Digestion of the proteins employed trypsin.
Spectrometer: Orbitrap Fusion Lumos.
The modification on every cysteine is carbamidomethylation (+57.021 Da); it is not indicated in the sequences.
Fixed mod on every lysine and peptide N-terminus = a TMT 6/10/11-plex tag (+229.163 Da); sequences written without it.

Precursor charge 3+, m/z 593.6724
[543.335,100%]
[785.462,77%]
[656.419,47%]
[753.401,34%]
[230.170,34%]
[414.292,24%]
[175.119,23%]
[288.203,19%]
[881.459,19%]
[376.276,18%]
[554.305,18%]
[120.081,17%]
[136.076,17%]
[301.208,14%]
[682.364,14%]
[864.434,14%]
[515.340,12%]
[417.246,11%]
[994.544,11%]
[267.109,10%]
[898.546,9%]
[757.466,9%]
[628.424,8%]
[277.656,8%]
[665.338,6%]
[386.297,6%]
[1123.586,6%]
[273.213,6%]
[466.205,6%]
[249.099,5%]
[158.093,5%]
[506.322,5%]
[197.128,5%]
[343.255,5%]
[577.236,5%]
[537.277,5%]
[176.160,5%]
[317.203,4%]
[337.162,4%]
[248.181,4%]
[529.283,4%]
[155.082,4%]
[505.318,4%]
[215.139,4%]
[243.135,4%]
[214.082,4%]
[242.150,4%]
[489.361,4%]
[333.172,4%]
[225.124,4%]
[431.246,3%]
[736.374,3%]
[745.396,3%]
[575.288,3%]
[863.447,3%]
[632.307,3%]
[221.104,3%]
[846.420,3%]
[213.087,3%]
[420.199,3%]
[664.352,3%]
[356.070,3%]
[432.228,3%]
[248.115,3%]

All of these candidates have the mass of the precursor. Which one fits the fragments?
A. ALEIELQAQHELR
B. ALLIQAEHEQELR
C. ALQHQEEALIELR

(A)
Matched b and y ion counts: 16 for A, 5 for B and 5 for C.

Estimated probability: 0.99
Interpreted peaks:
  543.335 b3
  785.462 b5
  656.419 b4
  753.401 y6
  230.170 tag ion
  414.292 b2
  175.119 y1
  288.203 y2
  881.459 y7
  554.305 y4
  301.208 b1
  682.364 y5
  864.434 y7-NH3
  515.340 a3
  417.246 y3
  994.544 y8
  267.109 int. HE
  898.546 b6
  757.466 a5
  628.424 a4
  277.656 y4++
  665.338 y5-NH3
  386.297 a2
  1123.586 y9
  273.213 a1
  466.205 int. AQHE
  249.099 int. HE-H2O
  158.093 y1-NH3
  537.277 y4-NH3
  337.162 int. AQH
  215.139 int. LE-CO
  243.135 int. LE
  242.150 int. LQ
  333.172 y5-NH3++
  225.124 int. LE-H2O
  736.374 y6-NH3
  863.447 y7-H2O
  664.352 y5-H2O
  432.228 y7-H2O++